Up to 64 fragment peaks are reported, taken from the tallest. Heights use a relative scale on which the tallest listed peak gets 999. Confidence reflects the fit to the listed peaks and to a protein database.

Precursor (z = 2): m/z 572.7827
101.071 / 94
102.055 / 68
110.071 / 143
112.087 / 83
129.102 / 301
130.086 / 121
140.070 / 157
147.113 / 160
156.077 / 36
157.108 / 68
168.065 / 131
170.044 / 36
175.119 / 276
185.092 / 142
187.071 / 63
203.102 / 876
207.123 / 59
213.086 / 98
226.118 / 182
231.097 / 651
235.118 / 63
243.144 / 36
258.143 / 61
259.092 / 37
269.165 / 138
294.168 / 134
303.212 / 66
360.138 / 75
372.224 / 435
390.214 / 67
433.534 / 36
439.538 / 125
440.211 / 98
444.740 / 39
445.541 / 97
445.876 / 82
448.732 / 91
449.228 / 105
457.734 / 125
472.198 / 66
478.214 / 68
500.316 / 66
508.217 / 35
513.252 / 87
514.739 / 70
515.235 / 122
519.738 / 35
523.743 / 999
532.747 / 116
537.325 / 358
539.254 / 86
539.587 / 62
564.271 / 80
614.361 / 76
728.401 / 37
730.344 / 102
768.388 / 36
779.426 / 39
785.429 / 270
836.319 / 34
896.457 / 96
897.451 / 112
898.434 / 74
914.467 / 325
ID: TEEGNNKPQK (99%)
Modified residues: none | Chemical formula: C46H77N15O19 | Share of listed intensity explained: 52% | Bonds covered: 7 of 9 | Protein: Inositol 1,4,5-trisphosphate-gated calcium channel ITPR1 (ITPR1, Q14643) | Residues: 1165-1174 | Protein's organism: Homo sapiens | Measured neutral mass: 1143.551 Da | Residues whose order the peaks leave open: T1-E2, P8-Q9
Fragment ions:
  101.071 imm Q
  102.055 imm E
  129.102 y1-H2O
  130.086 y1-NH3
  147.113 y1
  187.071 internal EG
  203.102 a2
  213.086 b2-H2O
  226.118 internal PQ
  231.097 b2
  243.144 internal NK
  258.143 y2-NH3
  259.092 internal EE
  360.138 b3
  372.224 y3
  448.732 y8-H2O^2
  449.228 y8-NH3^2
  457.734 y8^2
  500.316 y4
  513.252 y9-H2O^2
  564.271 parent-NH3^2
  614.361 y5
  728.401 y6
  768.388 y7-NH3
  785.429 y7
  896.457 y8-H2O
  897.451 y8-NH3
  914.467 y8

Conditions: Origin (species): Homo sapiens. Sample conditions: run type: fraction series; strain: HCCLM3; material: cells; health: hepatocellular carcinoma; method: Q Exactive, data-dependent LC-MS/MS. For these spectra the fragmentation method was HCD.